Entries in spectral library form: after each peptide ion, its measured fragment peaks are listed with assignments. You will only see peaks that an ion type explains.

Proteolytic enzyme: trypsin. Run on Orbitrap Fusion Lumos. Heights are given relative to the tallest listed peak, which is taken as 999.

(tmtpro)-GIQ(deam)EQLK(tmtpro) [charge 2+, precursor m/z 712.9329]
305.213 278 cleaved tag
362.236 404 b1
447.326 203 a2
451.320 999 y1
475.319 416 b2
564.404 524 y2
576.366 56 a3
604.362 544 b3
675.436 102 y3-NH3
692.463 350 y3
703.930 115 precursor-H2O++
704.421 132 precursor-NH3++
705.406 161 a4
733.404 659 b4
803.496 70 y4-H2O
821.506 393 y4
833.467 151 a5
861.463 859 b5
946.552 124 a6
950.546 360 y5
974.547 644 b6
1063.634 131 y6
Match probability: 99%

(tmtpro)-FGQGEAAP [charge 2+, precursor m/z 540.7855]
116.070 739 y1
187.071 219 int GE
187.107 193 y2
201.087 28 int EA
258.108 50 int GEA
305.214 89 cleaved tag
424.288 78 a1
452.282 490 b1
509.303 386 b2
609.368 106 a3
637.362 696 b3
666.393 12 a4
677.356 91 b4-NH3
694.383 886 b4
795.431 189 a5
806.399 59 b5-NH3
823.426 999 b5
866.467 113 a6
877.435 23 b6-NH3
894.462 458 b6
937.508 55 a7
965.499 120 b7
Match probability: 99%

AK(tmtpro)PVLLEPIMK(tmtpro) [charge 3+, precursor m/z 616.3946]
301.202 124 b3++
305.214 227 cleaved tag
350.737 114 b4++
396.753 126 y4++
407.280 228 b5++
451.323 715 y1
582.359 999 y2
700.465 119 b4
792.495 872 y4
903.525 102 y5-H2O
921.539 83 y5
1055.669 98 b7
Match probability: 99%

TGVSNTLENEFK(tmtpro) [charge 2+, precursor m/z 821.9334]
159.076 76 b2
202.082 91 int SN
216.098 88 int NT
244.129 34 int GVS
258.144 154 b3
285.119 185 int SNT-H2O
303.129 215 int SNT
305.214 81 cleaved tag
327.166 110 b4-H2O
345.176 66 b4
441.206 87 b5-H2O
442.193 68 b5-NH3
451.319 856 y1
459.219 54 b5
542.254 105 b6-H2O
543.240 136 b6-NH3
560.267 70 b6
598.387 999 y2
655.338 65 b7-H2O
656.329 55 b7-NH3
673.350 24 b7
709.421 127 y3-H2O
727.430 439 y3
785.374 38 b8-NH3
824.447 91 y4-NH3
841.472 719 y4
952.504 210 y5-H2O
953.491 112 y5-NH3
970.515 839 y5
1065.585 27 y6-H2O
1066.570 36 y6-NH3
1083.600 366 y6
1166.633 30 y7-H2O
1184.646 176 y7
1281.666 29 y8-NH3
1298.686 64 y8
1367.716 29 y9-H2O
1385.718 54 y9
Match probability: 99%

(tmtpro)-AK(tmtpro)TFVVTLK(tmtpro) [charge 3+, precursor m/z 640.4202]
305.213 373 cleaved tag
348.256 111 a1
376.251 365 b1
404.779 217 b2++
451.319 999 y1
455.303 269 b3++
528.837 770 b4++
564.408 380 y2
578.371 798 b5++
627.906 558 b6++
665.450 676 y3
678.429 311 b7++
678.928 351 b7++ 13C
734.969 61 b8++
764.518 480 y4
1010.659 115 y6
1094.668 149 y7-NH3
1111.700 115 y7
Match probability: 99%

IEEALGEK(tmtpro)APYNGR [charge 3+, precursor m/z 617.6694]
215.139 518 a2
243.134 621 b2
305.214 223 cleaved tag
312.118 74 int EEA-H2O
330.130 221 int EEA
346.184 88 y3
372.177 249 b3
443.213 86 b4
555.322 236 y7++
589.272 73 y5-NH3
606.299 570 y5
619.844 190 y8++
648.354 999 y9++
677.336 269 y6
690.413 151 int GEK(tmtpro)A
704.896 218 y10++
705.398 274 y10++ 13C
740.413 314 y11++
796.424 83 y12-NH3++
804.937 256 y12++
805.435 350 y12++ 13C
869.457 126 y13++
869.960 157 y13++ 13C
Match probability: 99%